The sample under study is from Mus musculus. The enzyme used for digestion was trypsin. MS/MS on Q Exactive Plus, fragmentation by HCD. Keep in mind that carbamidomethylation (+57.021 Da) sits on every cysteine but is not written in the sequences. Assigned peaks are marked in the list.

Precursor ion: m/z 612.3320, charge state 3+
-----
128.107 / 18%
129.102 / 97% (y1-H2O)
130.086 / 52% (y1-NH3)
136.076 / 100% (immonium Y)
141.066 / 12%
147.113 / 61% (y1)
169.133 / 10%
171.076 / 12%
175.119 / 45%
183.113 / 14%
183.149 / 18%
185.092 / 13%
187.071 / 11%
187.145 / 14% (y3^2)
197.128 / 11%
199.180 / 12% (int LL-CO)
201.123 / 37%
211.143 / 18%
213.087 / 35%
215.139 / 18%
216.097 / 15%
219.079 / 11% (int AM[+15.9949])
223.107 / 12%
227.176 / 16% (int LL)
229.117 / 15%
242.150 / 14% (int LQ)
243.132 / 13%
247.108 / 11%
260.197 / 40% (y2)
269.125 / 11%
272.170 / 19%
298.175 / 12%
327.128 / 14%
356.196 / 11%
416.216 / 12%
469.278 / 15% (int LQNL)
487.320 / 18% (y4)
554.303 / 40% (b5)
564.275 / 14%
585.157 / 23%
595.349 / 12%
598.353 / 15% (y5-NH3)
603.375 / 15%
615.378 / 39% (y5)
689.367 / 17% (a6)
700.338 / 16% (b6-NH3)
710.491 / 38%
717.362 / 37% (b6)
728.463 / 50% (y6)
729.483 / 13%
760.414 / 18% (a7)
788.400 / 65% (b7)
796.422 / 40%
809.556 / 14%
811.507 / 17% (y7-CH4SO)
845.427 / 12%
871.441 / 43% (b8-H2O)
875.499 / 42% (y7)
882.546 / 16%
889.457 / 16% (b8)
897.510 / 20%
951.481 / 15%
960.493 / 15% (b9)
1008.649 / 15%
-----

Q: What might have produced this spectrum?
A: {"QARPTYATAM[+15.9949]LQNLLK": "firm, 99%"}

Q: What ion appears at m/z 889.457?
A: The ion observed at m/z 889.457 is b8. It represents the first 8 residues (QARPTYAT), charge 1+.

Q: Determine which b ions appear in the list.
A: b5, b6, b7, b8 and b9.

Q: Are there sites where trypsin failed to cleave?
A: No missed sites.